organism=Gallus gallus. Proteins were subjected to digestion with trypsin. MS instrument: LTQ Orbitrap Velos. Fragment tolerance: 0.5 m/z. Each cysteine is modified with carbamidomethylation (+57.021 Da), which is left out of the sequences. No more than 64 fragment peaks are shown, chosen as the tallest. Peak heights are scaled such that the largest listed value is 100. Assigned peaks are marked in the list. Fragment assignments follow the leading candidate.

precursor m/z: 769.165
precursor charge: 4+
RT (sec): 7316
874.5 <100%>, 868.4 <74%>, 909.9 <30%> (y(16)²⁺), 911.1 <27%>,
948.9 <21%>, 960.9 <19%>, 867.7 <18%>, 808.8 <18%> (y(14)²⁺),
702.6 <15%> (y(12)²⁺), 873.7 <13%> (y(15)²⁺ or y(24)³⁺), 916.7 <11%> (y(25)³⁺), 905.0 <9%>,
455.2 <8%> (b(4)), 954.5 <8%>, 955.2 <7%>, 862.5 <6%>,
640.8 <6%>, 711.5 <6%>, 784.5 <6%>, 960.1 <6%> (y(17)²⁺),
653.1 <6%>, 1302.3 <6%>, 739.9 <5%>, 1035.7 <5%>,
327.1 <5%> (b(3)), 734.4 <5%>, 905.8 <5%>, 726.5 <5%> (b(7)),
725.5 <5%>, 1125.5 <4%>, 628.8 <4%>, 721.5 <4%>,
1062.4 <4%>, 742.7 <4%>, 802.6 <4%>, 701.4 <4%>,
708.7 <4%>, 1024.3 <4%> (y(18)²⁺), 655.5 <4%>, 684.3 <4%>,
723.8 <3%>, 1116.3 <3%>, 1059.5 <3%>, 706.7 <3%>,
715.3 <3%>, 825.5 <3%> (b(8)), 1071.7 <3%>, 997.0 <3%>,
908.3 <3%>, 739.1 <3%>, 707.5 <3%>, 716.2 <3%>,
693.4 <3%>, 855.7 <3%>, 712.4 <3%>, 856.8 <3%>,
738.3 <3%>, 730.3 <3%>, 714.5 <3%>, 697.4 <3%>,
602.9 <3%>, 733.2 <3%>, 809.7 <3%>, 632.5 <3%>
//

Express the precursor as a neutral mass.
M = (m/z − 1.00728) × 4 = 3072.631 Da.

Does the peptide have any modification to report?
No modifications to list.

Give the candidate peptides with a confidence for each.
1. NVLQPSSVDSQTAMVLVNAIVFKGLWEK [0.99]

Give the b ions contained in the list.
b3, b4, b7 and b8.

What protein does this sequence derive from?
Ovalbumin (SERPINB14, P01012), residues 160 to 187; it is shared, with other genes numbering 2.